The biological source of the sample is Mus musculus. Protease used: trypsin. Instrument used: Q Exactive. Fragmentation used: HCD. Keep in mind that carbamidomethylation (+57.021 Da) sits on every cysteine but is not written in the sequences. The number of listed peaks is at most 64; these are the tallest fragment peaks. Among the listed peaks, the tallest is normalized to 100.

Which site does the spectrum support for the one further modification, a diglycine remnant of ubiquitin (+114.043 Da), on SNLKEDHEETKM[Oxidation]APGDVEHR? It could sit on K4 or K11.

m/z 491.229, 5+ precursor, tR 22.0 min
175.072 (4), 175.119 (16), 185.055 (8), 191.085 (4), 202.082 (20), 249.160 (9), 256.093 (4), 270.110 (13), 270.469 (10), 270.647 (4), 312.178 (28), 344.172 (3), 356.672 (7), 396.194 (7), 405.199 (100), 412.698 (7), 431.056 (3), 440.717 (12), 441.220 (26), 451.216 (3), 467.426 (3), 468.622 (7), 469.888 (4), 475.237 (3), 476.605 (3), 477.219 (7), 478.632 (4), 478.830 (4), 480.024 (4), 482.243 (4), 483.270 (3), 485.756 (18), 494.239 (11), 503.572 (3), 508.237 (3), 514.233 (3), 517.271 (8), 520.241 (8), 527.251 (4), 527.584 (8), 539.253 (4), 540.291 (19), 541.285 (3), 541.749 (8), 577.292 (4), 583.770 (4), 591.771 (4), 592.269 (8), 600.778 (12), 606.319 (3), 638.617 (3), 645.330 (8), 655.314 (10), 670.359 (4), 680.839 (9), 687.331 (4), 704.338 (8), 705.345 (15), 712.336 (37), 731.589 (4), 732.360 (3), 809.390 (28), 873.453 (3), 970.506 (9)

The site that agrees with b7^2 at 412.698, b8^2 at 477.219 and b10^2 at 592.269 is K11 and not K4. K11 is the modified position, so the peptide reads SNLKEDHEETK[GG]M[Oxidation]APGDVEHR.

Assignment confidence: confident, 99%
What each peak is: y7^2 at 405.199, y6 at 712.336, y7 at 809.390, y2 at 312.178, y3 at 441.220, b2 at 202.082, y4 at 540.291, y1 at 175.119, PGD internal at 270.110, y8^2 at 440.717, y7^3 at 270.469, y5 at 655.314, b10^2 at 592.269, b2-NH3 at 185.055, y7-H2O^2 at 396.194, b7^2 at 412.698, y6^2 at 356.672, b8^2 at 477.219, b6 at 687.331, y4^2 at 270.647, y9^2 at 514.233, b6^2 at 344.172